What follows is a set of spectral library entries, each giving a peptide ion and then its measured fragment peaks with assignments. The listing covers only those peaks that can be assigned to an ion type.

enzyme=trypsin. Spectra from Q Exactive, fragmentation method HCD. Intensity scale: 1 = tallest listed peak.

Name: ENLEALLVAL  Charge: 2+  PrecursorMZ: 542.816
185.1284,0.140 y2-H2O
185.1650,0.198 internal LV-CO
201.0873,0.113 internal EA
203.1391,1.000 y2
213.1602,0.150 internal LV
215.1394,0.106 internal LE-CO
226.0826,0.160 b2-H2O
227.1761,0.085 internal LL
228.1340,0.179 internal NL
243.1336,0.223 internal LE
244.0933,0.204 b2
298.2132,0.127 internal ALL
314.1711,0.396 internal LEA
339.1668,0.318 b3-H2O
340.1521,0.104 b3-NH3
357.1771,0.279 b3
427.2563,0.142 internal LEAL
428.2122,0.245 internal NLEA
468.2090,0.318 b4-H2O
469.1955,0.130 b4-NH3
486.2198,0.094 b4
539.2461,0.524 b5-H2O
540.2328,0.312 b5-NH3
557.2579,0.300 b5
652.3341,0.217 b6-H2O
653.3167,0.340 b6-NH3
670.3405,0.451 b6
766.3992,0.160 b7-NH3
783.4243,0.127 b7
Assignment confidence: 0.99

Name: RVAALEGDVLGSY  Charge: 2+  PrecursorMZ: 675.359
182.0816,0.247 y1
215.1392,0.103 internal LE-CO
225.1237,0.025 internal LE-H2O
243.1353,0.026 internal LE
251.1031,0.056 y2-H2O
258.1464,0.026 internal LGS
269.1136,0.099 y2
308.1243,0.077 y3-H2O
320.6942,0.022 b6++
326.1361,0.023 y3
327.2118,0.013 b3
398.2519,0.040 b4
483.3409,0.030 a5
511.3375,0.085 b5
612.3879,0.022 a6
640.3815,0.086 b6
697.4082,0.033 b7
794.4122,0.031 b8-H2O
795.4026,0.091 b8-NH3
812.4274,1.000 b8
883.5037,0.026 a9
911.4960,0.280 b9
996.5840,0.140 a10
1024.5787,0.080 b10
1053.6104,0.044 a11
1081.6022,0.083 b11
1150.6237,0.026 b12-H2O
Assignment confidence: 0.99